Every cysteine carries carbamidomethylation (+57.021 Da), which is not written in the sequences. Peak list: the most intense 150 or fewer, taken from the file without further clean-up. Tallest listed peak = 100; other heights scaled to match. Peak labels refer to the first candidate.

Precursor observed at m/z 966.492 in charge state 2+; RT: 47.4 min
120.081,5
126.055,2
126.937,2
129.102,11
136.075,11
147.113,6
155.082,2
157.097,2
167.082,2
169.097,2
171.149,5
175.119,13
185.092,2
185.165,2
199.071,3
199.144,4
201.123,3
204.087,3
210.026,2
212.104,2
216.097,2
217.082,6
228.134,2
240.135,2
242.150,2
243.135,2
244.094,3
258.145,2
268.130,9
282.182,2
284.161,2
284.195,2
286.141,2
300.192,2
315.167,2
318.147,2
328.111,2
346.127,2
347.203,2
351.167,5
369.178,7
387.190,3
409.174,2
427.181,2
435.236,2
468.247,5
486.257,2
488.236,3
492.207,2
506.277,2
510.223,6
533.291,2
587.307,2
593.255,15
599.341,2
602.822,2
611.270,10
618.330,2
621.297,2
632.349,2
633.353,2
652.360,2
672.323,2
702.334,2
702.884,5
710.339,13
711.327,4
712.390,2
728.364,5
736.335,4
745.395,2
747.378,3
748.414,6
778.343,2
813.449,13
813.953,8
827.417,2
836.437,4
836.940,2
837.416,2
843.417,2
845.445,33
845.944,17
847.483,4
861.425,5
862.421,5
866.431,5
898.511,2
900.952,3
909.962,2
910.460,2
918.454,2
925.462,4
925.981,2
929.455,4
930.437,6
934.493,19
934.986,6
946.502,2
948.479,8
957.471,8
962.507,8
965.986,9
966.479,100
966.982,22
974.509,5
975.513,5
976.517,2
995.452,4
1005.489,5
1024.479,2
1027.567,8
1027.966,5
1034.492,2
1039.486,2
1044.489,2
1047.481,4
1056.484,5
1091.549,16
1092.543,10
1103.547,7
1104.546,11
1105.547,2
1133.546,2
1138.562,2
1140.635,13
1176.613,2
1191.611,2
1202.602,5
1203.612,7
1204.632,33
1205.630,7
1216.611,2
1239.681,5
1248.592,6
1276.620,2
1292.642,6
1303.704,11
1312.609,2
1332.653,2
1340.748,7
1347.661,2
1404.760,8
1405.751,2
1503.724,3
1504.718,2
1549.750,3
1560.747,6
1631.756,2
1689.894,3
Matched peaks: 175.12 y1, 435.24 y3, 506.28 y4, 748.41 y6, 847.48 y7, 962.51 y8, 1091.55 y9, 1204.63 y10, 602.82 y10²⁺, 1303.70 y11, 652.36 y11²⁺, 1404.76 y12, 702.88 y12²⁺, 1689.89 y15, 845.45 y15²⁺, 909.96 y16²⁺, 427.18 b4, 898.51 y8-CH4SO, 1140.64 y10-CH4SO, 1340.75 y12-CH4SO, 813.45 y15-CH4SO²⁺, 836.44 y15-H2O²⁺, 900.95 y16-H2O²⁺, 409.17 b4-H2O, 510.22 b5-H2O, 611.27 b6-H2O, 710.34 b7-H2O, 934.49 precursor-CH4SO²⁺, 957.47 precursor-H2O²⁺, 268.13 int PST-H2O, 286.14 int PST, 387.19 int PSTT, 486.26 int PSTTV, 599.34 int PSTTVI, 813.95 y15-CH4SO²⁺ isotope, 836.94 y15-H2O²⁺ isotope, 845.94 y15²⁺ isotope, 910.46 y16²⁺ isotope, 1205.63 y10 isotope, 1405.75 y12 isotope
Candidate: [Acetyl]-AEPSTTVIEDVNKAM[Oxidation]IR (prob. 99%)
Modifications: acetylation on the N-terminus and oxidation on M15
Molecular formula: C81H138N22O30S
Calculated mass: 1930.9670 Da
Share of listed intensity explained: 38%
Backbone bonds with an ion: 13 of 16
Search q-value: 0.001

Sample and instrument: Digested with trypsin. The peptide ions were fragmented by HCD.